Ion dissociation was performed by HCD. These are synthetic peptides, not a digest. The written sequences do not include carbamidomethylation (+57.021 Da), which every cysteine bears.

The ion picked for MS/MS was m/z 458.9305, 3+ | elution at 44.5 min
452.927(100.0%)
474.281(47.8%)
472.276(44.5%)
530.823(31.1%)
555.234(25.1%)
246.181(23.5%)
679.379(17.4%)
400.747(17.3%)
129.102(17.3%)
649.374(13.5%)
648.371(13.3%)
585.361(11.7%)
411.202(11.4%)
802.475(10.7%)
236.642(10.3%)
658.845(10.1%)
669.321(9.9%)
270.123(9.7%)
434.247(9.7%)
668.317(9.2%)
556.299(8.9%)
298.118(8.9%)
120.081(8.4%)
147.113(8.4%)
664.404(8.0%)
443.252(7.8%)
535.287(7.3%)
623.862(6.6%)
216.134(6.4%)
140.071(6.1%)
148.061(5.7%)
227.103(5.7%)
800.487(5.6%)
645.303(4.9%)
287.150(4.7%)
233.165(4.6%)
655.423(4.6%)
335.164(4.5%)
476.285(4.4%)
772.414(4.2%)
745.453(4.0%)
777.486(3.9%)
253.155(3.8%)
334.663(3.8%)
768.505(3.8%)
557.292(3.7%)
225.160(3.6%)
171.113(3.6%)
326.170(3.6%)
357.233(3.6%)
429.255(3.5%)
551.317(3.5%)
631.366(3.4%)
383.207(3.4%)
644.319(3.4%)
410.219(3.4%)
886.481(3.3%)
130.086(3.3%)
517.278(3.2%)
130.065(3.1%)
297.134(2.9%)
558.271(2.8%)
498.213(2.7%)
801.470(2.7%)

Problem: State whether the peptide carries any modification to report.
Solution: No, nothing to report.

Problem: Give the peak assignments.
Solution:
147.11  y1 +K
246.18  y2 +V
472.28  y4 +PE
236.64  y4(2+)
585.36  y5 +L
357.23  y6(2+) +K
800.49  y7 +S
400.75  y7(2+)
474.28  y8(2+) +F
530.82  y9(2+) +L
623.86  y10(2+) +W
129.10  y1-H2O
130.09  y1-NH3
297.13  b2-H2O
298.12  b2-NH3
410.22  b3-H2O
411.20  b3-NH3
557.29  b4-H2O
558.27  b4-NH3
644.32  b5-H2O
645.30  b5-NH3
772.41  b6-H2O
886.48  b7-NH3
443.25  b7-H2O(2+)
556.30  b9-H2O(2+)
287.15  a2
452.93  precursor-H2O(3+)
216.13  int. SK
227.10  int. PE
326.17  int. PEV
476.29  int. LFSK
120.08  imm F

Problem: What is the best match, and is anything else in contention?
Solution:
#1 QWLFSKLPEVK: almost certain

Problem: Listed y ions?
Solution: y1, y2, y4, y5, y6, y7, y8, y9 and y10.

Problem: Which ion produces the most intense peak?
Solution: The signal at m/z 452.927 corresponds to precursor-H2O(3+), namely the whole peptide after loss of water.

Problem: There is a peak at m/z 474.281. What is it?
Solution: The peak at m/z 474.281 belongs to y8(2+), i.e. the last 8 residues (FSKLPEVK), charge 2+.